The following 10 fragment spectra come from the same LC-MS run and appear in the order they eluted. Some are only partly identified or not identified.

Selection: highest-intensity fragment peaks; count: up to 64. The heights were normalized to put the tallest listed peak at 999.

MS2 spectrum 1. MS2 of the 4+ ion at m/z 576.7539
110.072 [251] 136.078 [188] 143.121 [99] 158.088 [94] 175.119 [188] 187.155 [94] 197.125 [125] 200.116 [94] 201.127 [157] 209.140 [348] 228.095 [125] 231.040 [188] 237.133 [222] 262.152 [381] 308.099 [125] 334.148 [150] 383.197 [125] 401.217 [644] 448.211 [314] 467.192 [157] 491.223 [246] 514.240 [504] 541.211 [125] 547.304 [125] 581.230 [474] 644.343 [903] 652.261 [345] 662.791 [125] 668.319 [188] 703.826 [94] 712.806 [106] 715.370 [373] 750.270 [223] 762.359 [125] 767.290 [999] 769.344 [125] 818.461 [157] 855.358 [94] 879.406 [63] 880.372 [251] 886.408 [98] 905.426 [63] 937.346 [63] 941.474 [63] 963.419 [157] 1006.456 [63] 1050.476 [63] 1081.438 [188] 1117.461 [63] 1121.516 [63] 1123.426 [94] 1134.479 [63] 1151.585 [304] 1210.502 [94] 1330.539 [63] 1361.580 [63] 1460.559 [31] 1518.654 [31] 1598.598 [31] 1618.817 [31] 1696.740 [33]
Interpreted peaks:
y1 +R	175.119
y2 +S	262.152
y4 +GE	448.211
y6 +PV	644.343
y7 +A	715.370
y9 +SC[Glutathione]	1210.502
y11^2 +TL	712.806
y12^2 +I	769.344
b2 +HV	237.133
b4 +DD	467.192
b5 +N	581.230
b6 +A	652.261
b7 +D	767.290
b8 +I	880.372
b9^2 +T	491.223
b3-H2O	334.148
b7-NH3	750.270
b9-H2O	963.419
a2	209.140
H immonium	110.072
ID: HVDDNADITLSC[Glutathione]APVGESR
Match probability: 0.85
Close rivals: something else [0.15]
Calculated monoisotopic mass: 2302.9794 Da
Precursor error: +3.1 ppm

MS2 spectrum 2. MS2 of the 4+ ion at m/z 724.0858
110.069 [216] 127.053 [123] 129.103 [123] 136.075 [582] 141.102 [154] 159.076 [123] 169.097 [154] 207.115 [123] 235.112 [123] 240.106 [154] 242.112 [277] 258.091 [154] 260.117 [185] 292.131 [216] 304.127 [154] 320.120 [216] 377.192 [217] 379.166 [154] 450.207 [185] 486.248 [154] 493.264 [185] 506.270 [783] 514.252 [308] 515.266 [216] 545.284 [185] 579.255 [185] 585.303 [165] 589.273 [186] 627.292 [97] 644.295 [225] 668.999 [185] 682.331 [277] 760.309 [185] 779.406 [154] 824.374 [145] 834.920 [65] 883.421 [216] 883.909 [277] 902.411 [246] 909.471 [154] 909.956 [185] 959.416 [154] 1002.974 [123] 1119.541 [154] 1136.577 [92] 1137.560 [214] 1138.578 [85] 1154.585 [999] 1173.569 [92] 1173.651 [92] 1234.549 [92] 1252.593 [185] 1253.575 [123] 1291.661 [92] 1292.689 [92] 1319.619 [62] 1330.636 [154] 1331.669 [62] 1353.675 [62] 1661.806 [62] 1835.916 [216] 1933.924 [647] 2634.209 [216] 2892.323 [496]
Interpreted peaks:
y4	506.270
y11	1252.593
y16^2	883.421
y16^3	589.273
y18 +PA	1933.924
y19^2 +A	1002.974
y19^3	668.999
b7	760.309
b9 +QA	959.416
y11-H3PO4	1154.585
y11-H2O	1234.549
y12-H3PO4	1291.661
y18-H3PO4	1835.916
b3-H2O	242.112
b6-H2O	579.255
prec	2892.323
int. SYQ	379.166
int. PAAHH	514.252
int. PAPAAH	545.284
H immonium	110.069
Y immonium	136.075
ID: TSAYSSYQAPAPAAHHPPAQVSS[Phospho]PSFR as its M+1 isotope
Match probability: 0.50
Close rivals: TSAYSSYQAPAPAAHHPPAQVS[Phospho]SPSFR as its M+1 isotope [0.35]; something else [0.15]
Localization is not certain.

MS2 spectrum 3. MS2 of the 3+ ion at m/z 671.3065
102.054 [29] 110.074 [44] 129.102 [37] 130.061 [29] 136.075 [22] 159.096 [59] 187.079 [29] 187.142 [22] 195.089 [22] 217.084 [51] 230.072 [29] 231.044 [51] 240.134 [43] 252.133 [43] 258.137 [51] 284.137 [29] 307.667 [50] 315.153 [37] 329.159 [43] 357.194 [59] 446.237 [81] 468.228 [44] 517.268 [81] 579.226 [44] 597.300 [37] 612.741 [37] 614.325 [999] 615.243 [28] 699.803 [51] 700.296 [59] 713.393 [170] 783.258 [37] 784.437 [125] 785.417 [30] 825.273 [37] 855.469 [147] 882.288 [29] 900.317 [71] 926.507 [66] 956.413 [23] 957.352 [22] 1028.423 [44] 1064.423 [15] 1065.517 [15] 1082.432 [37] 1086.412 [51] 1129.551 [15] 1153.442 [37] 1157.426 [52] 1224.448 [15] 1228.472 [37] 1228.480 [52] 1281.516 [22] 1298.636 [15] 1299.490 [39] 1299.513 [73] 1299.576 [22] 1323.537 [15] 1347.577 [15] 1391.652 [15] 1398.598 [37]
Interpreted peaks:
y5	446.237
y6 +A	517.268
y7 +P	614.325
y7^2	307.667
y8 +V	713.393
y8^2	357.194
y9 +A	784.437
y10 +A	855.469
y11 +A	926.507
b5	900.317
b6 +W	1086.412
b7 +A	1157.426
b8 +A	1228.480
b9 +A	1299.513
b10 +V	1398.598
y1-H2O	129.102
y7-NH3	597.300
b4-H2O	783.258
b9-H2O	1281.516
int. WAA	329.159
Y immonium	136.075
ID: C[Glutathione]QYTVWAAAVPAGGGQK
Match probability: 0.85
Close rivals: something else [0.15]
Calculated monoisotopic mass: 2010.8928 Da
Precursor error: +2.4 ppm

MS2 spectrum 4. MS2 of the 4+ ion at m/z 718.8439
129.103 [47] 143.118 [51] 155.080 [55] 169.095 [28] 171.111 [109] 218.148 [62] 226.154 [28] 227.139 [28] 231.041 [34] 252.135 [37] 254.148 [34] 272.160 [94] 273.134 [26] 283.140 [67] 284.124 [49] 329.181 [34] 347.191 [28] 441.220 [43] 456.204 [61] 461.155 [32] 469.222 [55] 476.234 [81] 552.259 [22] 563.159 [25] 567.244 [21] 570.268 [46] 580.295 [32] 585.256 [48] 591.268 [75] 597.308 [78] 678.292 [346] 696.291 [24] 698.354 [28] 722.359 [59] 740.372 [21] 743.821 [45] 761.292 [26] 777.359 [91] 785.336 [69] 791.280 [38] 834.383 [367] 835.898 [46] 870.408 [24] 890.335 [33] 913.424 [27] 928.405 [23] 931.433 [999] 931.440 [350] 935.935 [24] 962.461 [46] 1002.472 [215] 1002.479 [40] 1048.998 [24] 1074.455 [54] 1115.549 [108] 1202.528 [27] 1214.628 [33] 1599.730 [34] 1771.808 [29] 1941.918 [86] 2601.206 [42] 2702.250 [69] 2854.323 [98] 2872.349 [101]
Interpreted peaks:
y2 +AK	218.148
y3 +E	347.191
y4 +E	476.234
y5 +D	591.268
y6 +S	678.292
y7 +V	777.359
y8 +G	834.383
y9 +P	931.440
y10 +A	1002.472
y11 +I	1115.549
y12 +V	1214.628
y22	2601.206
y23 +T	2702.250
b2 +VA	171.111
b3 +T	272.160
b7	740.372
b15^2	935.935
b16 +A	1941.918
y1-H2O	129.103
y3-H2O	329.181
y9-H2O	913.424
b3-H2O	254.148
b7-H2O	722.359
b14-H2O^2	870.408
b16-H2O^2	962.461
a2	143.118
prec	2872.349
int. PG	155.080
int. PA	169.095
int. KP	226.154
int. PAN	283.140
int. PGE	284.124
int. PANW	469.222
int. PGEC[Glutathione]VV	890.335
ID: VATPANWKPGEC[Glutathione]VVIAPGVSDEEAK
Match probability: 0.80
Close rivals: something else [0.20]

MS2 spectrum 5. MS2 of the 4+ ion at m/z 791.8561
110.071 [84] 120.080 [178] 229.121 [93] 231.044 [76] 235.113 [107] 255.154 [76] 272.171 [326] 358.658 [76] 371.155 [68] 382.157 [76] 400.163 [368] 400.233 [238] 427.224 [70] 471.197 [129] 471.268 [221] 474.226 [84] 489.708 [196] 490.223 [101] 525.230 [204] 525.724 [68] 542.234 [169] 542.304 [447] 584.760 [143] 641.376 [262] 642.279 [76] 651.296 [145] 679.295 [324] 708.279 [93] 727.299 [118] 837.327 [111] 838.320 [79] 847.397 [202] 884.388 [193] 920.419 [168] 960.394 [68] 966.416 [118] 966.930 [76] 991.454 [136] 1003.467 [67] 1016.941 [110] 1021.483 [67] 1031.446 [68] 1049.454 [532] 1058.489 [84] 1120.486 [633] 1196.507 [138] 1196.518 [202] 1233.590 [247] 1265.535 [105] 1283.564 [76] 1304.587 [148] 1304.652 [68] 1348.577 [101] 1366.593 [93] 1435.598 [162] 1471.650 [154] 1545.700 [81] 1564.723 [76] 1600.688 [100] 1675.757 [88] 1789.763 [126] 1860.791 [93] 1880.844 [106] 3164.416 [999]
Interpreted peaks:
y2 +PR	272.171
y3 +Q	400.233
y4 +A	471.268
y5 +A	542.304
y6 +V	641.376
y8 +AC[Glutathione]	1120.486
y9 +L	1233.590
y10 +A	1304.587
y15^2	847.397
b3 +DFH	400.163
b4 +A	471.197
b5 +A	542.234
b6 +H	679.295
b9^2 +PSD	489.708
b10 +A	1049.454
b10^2	525.230
b11 +F	1196.507
b12 +S	1283.564
b12^2	642.279
b14 +TS	1471.650
b18	1789.763
b19 +A	1860.791
b20^2 +A	966.416
b22^2 +LA	1058.489
b3-H2O	382.157
b9-H2O	960.394
b10-H2O	1031.446
b12-H2O	1265.535
b13-H2O	1366.593
b14-H2O^2	727.299
b15-H2O	1600.688
prec	3164.416
int. PSDA	371.155
H immonium	110.071
F immonium	120.080
ID: DFHAAHPSDAFSTSFGGGAALAC[Glutathione]VAAQPR
Match probability: 0.90
Close rivals: n/a
Calculated monoisotopic mass: 3163.3876 Da
Precursor error: +2.4 ppm

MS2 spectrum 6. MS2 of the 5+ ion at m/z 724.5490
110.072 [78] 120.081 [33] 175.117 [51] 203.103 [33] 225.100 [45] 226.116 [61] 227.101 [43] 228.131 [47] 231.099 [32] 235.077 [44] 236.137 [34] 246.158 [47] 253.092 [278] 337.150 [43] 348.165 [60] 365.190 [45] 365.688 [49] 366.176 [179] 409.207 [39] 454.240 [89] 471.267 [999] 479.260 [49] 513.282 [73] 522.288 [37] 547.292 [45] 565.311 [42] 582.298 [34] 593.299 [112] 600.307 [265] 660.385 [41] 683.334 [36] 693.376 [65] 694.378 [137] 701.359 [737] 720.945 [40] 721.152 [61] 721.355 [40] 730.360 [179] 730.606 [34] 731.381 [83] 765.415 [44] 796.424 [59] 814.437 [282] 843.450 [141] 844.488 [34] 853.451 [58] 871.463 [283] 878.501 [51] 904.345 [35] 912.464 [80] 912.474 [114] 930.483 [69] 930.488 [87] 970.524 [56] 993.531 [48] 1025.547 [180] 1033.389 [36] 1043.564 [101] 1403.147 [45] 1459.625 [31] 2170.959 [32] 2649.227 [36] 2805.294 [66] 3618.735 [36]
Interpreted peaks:
y1 +R	175.117
y2 +A	246.158
y4 +PQ	471.267
y4^2	236.137
y5 +E	600.307
y6 +T	701.359
y7 +L	814.437
y8 +G	871.463
y9 +V	970.524
b2 +DH	253.092
b3 +I	366.176
b4 +L	479.260
b5 +N	593.299
b6 +H	730.360
b6^2	365.688
b7 +L	843.450
b8 +S	930.483
b9 +I	1043.564
b9^2	522.288
b21	2649.227
b23 +VG	2805.294
b23^2	1403.147
y4-NH3	454.240
y5-H2O	582.298
y6-H2O	683.334
y7-H2O	796.424
y8-H2O	853.451
b3-H2O	348.165
b8-H2O	912.464
b9-H2O	1025.547
b9-H2O^2	513.282
a2	225.100
a5	565.311
prec-H2O^5	720.945
prec-NH3^5	721.152
int. TE-CO	203.103
int. PQ	226.116
int. PE	227.101
int. TE	231.099
int. LNH	365.190
H immonium	110.072
F immonium	120.081
prec-NH3^5 isotope	721.355
ID: DHILNHLSIPAAC[Glutathione]FTHPEISM[Oxidation]VGLTEPQAR
Match probability: 0.70
Close rivals: something else [0.30]

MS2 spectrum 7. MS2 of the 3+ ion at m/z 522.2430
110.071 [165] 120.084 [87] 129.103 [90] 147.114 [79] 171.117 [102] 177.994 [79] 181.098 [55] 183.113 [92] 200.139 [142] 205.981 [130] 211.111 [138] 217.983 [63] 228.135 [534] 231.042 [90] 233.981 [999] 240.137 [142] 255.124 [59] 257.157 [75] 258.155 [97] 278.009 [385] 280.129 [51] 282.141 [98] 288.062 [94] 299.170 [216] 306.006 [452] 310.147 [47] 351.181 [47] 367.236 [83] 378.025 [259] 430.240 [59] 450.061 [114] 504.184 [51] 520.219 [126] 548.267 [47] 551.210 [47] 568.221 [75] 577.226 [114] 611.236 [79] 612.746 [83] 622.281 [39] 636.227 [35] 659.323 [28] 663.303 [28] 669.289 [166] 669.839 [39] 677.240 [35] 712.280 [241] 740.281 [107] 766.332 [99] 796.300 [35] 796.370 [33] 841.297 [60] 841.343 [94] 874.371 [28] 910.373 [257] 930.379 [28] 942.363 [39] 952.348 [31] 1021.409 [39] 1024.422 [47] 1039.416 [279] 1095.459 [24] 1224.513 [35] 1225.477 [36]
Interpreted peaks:
y1 +K	147.114
y4 +GC[Glutathione]Q	740.281
y6 +TT	942.363
y7 +P	1039.416
y7^2	520.219
y8^2 +N	577.226
y9 +A	1224.513
y9^2	612.746
y10^2 +I	669.289
b2 +LN	228.135
y1-H2O	129.103
y7-H2O	1021.409
y8-H2O^2	568.221
b2-NH3	211.111
a2	200.139
int. NIA	299.170
ID: LNIANPTTGC[Glutathione]QK
Match probability: 0.85
Close rivals: something else [0.15]
Calculated monoisotopic mass: 1563.7021 Da
Precursor error: +3.2 ppm

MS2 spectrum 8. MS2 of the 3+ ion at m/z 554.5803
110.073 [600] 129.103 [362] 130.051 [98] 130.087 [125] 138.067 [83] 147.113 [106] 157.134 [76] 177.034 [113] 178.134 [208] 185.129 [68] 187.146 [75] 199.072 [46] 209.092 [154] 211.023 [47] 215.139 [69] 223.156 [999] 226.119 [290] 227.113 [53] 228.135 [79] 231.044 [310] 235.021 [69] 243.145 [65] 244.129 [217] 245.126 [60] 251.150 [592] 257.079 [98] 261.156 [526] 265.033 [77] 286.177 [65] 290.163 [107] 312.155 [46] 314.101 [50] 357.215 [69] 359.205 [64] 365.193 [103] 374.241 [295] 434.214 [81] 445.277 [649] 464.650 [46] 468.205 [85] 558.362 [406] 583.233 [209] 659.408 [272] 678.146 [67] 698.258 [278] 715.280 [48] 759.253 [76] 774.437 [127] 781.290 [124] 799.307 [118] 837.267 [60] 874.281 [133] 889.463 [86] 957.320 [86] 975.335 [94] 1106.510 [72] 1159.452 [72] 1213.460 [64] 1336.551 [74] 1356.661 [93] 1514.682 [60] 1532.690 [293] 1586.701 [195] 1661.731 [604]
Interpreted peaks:
y1 +K	147.113
y2 +N	261.156
y3 +L	374.241
y4 +A	445.277
y5 +L	558.362
y6 +T	659.408
y7 +D	774.437
y8 +D	889.463
b2 +HI	251.150
b4 +GG	365.193
y1-H2O	129.103
y1-NH3	130.087
y2-H2O	243.145
y2-NH3	244.129
y3-NH3	357.215
y10-H2O	1336.551
b3-H2O	290.163
a2	223.156
prec	1661.731
int. LA-CO	157.134
int. LA	185.129
int. TL-CO	187.146
int. TL	215.139
int. LN	228.135
int. TLA	286.177
H immonium	110.073
ID: HIGGC[Glutathione]DDTLALNK
Match probability: 0.65
Close rivals: HIGGC[Glutathione]DDTIALNK [0.20]; something else [0.15]
Leucine and isoleucine cannot be told apart here.

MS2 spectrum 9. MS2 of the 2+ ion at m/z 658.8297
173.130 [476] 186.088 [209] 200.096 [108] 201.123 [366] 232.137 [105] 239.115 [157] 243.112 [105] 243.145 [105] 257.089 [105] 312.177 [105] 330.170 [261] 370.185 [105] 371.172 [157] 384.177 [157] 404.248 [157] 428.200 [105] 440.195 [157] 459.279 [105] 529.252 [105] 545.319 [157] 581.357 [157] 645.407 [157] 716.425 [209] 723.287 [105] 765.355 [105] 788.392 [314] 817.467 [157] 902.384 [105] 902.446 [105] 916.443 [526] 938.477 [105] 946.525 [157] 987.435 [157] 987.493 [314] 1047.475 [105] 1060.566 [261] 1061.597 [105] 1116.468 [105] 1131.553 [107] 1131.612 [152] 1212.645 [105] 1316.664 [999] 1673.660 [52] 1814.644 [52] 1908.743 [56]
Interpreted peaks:
y2 +GR	232.137
y7	788.392
y8 +Q	916.443
y9 +A	987.493
b2 +SL	201.123
b3 +E	330.170
b5 +AQ	529.252
a2	173.130
ID: SLEAQENLAEGR
Match probability: 0.50
Close rivals: something else [0.50]

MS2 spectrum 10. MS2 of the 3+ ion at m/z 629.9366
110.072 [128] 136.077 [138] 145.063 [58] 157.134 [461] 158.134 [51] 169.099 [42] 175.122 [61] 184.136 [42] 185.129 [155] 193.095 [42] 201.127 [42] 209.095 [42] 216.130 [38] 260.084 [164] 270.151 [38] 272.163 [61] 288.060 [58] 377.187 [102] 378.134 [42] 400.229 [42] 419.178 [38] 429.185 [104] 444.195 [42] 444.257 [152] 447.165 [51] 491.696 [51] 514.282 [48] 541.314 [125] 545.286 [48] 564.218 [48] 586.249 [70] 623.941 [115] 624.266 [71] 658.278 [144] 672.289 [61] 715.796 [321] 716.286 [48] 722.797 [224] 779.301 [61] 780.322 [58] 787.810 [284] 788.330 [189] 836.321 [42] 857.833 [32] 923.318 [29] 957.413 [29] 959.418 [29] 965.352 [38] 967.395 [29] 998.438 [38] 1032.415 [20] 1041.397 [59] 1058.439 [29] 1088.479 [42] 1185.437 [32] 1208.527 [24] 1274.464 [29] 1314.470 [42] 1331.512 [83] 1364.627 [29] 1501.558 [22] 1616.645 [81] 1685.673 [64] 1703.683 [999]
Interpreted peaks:
y1 +R	175.122
y5^2	491.696
y7 +YE	1274.464
y8 +G	1331.512
y9^2 +L	722.797
y10^2 +D	780.322
y11 +G	1616.645
y12 +S	1703.683
b2 +AL	185.129
b3 +S	272.163
y4-NH3	836.321
y5-NH3	965.352
y8-NH3	1314.470
y12-H2O	1685.673
a2	157.134
prec-H2O^3	623.941
prec-NH3^3	624.266
Y immonium	136.077
ID: ALSGDLGYEENC[Glutathione]RR
Match probability: 0.85
Close rivals: something else [0.15]
Calculated monoisotopic mass: 1886.7887 Da
Precursor error: -0.4 ppm

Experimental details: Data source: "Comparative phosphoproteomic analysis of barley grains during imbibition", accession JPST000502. Embryos from imbibed half-grains were extracted in 8 M urea, digested with Lys-C and trypsin, and SDB-XC desalted. Phosphopeptides were enriched by HAMMOC titania tips and analysed by LC-MS/MS on a TripleTOF 5600. Recorded for this sample: organism: Hordeum vulgare; strain: Golden Promise; material: embryo; extract: phosphopeptide enrichment (HAMMOC, titania). Enzyme used for proteolysis: trypsin. Measurements were performed with TripleTOF 5600 as the instrument.